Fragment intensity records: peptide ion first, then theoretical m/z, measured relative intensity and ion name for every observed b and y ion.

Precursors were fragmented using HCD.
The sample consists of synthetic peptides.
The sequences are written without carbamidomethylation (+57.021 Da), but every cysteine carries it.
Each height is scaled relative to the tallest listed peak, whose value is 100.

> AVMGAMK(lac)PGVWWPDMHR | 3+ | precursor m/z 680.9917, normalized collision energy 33
171.11|27% (b2)
175.12|15% (y1)
312.18|5% (y2)
328.15|9% (y5++)
359.17|2% (b4)
430.21|4% (b5)
443.22|32% (y3)
558.25|10% (y4)
561.25|3% (b6)
640.80|17% (y10++)
655.30|91% (y5)
740.86|8% (y11++)
761.37|4% (b7)
841.38|28% (y6)
858.42|2% (b8)
870.41|2% (y14++)
1027.46|37% (y7)
1126.53|5% (y8)
1183.55|9% (y9)
1200.59|2% (b11)
1280.60|100% (y10)
1480.72|4% (y11)

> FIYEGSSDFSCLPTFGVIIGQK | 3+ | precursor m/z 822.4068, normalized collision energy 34
147.11|28% (y1)
261.16|24% (b2)
332.19|24% (y3)
445.28|27% (y4)
530.31|16% (y10++)
553.27|6% (b4)
558.36|25% (y5)
714.45|33% (y7)
861.52|21% (y8)
899.38|30% (b8)
962.57|17% (y9)
1021.50|14% (y19++)
1046.45|10% (b9)
1059.62|100% (y10)

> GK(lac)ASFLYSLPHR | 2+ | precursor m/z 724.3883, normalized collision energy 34
175.12|100% (y1)
258.14|66% (b2)
329.18|16% (b3)
409.23|27% (y3)
609.35|25% (y5)
772.41|47% (y6)
885.49|25% (y7)
1032.56|15% (y8)
1119.59|32% (y9)
1190.63|47% (y10)

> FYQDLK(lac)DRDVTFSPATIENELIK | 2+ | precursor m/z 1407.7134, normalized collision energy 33
147.11|86% (y1)
260.20|98% (y2)
311.14|26% (b2)
373.28|76% (y3)
439.20|13% (b3)
502.32|47% (y4)
554.22|34% (b4)
616.37|79% (y5)
667.31|18% (b5)
745.41|84% (y6)
844.40|17% (b13++)
858.49|32% (y7)
867.42|14% (b6)
959.54|19% (y8)
1127.63|53% (y10)
1131.10|15% (y19++)
1214.66|24% (y11)
1253.58|67% (b9)
1352.65|71% (b10)
1453.70|42% (b11)
1462.78|20% (y13)
1600.76|67% (b12)
1687.80|100% (b13)

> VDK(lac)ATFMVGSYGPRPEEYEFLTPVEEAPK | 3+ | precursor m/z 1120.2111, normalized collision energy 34
147.11|17% (y1)
215.10|6% (b2)
244.17|100% (y2)
315.20|29% (y3)
415.22|51% (b3)
444.25|14% (y4)
486.26|9% (b4)
573.29|17% (y5)
587.30|4% (b5)
769.41|41% (y7)
870.46|16% (y8)
983.54|4% (y9)
1044.52|7% (y18++)
1050.49|4% (b18++)
1130.61|4% (y10)
1198.08|28% (y21++)
1247.61|11% (y22++)
1313.13|16% (y23++)
1386.66|13% (y24++)
1437.19|15% (y25++)
1472.71|5% (y26++)
1581.77|7% (b14)

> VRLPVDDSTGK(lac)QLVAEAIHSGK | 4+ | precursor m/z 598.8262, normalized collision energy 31
147.11|18% (y1)
204.13|10% (y2)
233.66|34% (b4++)
256.18|17% (b2)
283.19|5% (b5++)
291.17|23% (y3)
306.68|7% (y6++)
340.71|5% (b6++)
369.26|83% (b3)
371.20|19% (y7++)
406.72|14% (y8++)
428.23|50% (y4)
441.74|4% (b8++)
451.59|2% (y12+++)
456.25|24% (y9++)
466.31|4% (b4)
470.60|3% (y13+++)
492.26|16% (b9++)
504.28|13% (y14+++)
512.79|7% (y10++)
533.29|60% (y15+++)
541.31|32% (y5)
565.38|52% (b5)
571.63|1% (y16+++)
576.82|30% (y11++)
612.35|44% (y6)
620.83|10% (b11++)
676.88|15% (y12++)
680.41|35% (b6)
684.86|2% (b12++)
701.38|2% (b19+++)
705.39|46% (y13++)
730.39|2% (b20+++)
741.39|24% (y7)
741.40|24% (b13++)
755.91|13% (y14++)
795.44|74% (b7)
799.43|14% (y15++)
812.43|100% (y8)
856.94|17% (y16++)
882.47|15% (b8)
911.49|46% (y9)
914.46|1% (y17++)
926.49|11% (b17++)
983.52|14% (b9)
1024.58|25% (y10)
1040.54|16% (b10)
1152.64|14% (y11)
1240.65|1% (b11)
1352.75|2% (y12)

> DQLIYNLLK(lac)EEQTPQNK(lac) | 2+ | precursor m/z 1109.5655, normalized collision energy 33
244.09|76% (b2)
357.18|100% (b3)
470.26|13% (b4)
973.54|18% (b8)
1045.48|19% (y8)
1245.60|30% (y9)
1358.68|11% (y10)
1585.81|15% (y12)
1660.84|14% (b13)
1748.87|15% (y13)